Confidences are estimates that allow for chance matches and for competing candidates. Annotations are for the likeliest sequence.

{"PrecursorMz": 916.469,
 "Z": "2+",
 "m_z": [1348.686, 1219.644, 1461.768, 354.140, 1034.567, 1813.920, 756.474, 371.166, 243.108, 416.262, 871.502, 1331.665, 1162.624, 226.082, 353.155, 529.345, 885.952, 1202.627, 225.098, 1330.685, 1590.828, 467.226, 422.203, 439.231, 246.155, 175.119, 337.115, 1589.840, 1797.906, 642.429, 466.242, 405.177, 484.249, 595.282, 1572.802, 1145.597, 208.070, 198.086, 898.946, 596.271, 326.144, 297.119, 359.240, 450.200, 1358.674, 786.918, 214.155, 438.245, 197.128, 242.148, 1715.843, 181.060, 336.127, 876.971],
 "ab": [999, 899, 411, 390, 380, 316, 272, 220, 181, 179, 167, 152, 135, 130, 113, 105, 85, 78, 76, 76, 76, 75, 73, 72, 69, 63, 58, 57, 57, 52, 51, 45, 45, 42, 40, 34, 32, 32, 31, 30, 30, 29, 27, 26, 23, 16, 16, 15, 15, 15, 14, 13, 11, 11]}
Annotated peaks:
- y1, 175.119
- int. QI-CO, 214.155
- b2-H2O, 225.098
- b2-NH3, 226.082
- int. QI, 242.148
- b2, 243.108
- y2, 246.155
- b3-H2O, 353.155
- b3-NH3, 354.140
- y3, 359.240
- b3, 371.166
- y4, 416.262
- b4-H2O, 466.242
- b4-NH3, 467.226
- b4, 484.249
- y5, 529.345
- b5-H2O, 595.282
- b5-NH3, 596.271
- y6, 642.429
- y7, 756.474
- y8, 871.502
- y9, 1034.567
- y10-NH3, 1145.597
- y10, 1162.624
- y11-NH3, 1202.627
- y11, 1219.644
- y12-H2O, 1330.685
- y12-NH3, 1331.665
- y12, 1348.686
- y13, 1461.768
- y14-NH3, 1572.802
- y14, 1589.840
Possible sequences: {"QNQIEGQYDNLLGLAR": "firm"}
Monoisotopic mass: 1830.9224 Da
Share of listed intensity explained: 84%
From protein: Spectrin alpha chain isoform X1 (LOC113494614, A0A7E5VKL6)
Protein positions: 1049-1064
Protein's organism: Trichoplusia ni
Residues the ladder does not order: Q1-N2

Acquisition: Species listed for the study: Spodoptera frugiperda and Trichoplusia ni. Conditions of this sample: strain: High Five; material: cells; extract: tryptic peptides, high pH reversed-phase prefractionated; method: MaxQuant Andromeda peak list, HCD FTMS. The enzyme used for digestion was trypsin. The peak lists were processed by MaxQuant, which moves fragments of known charge to their 1+ m/z.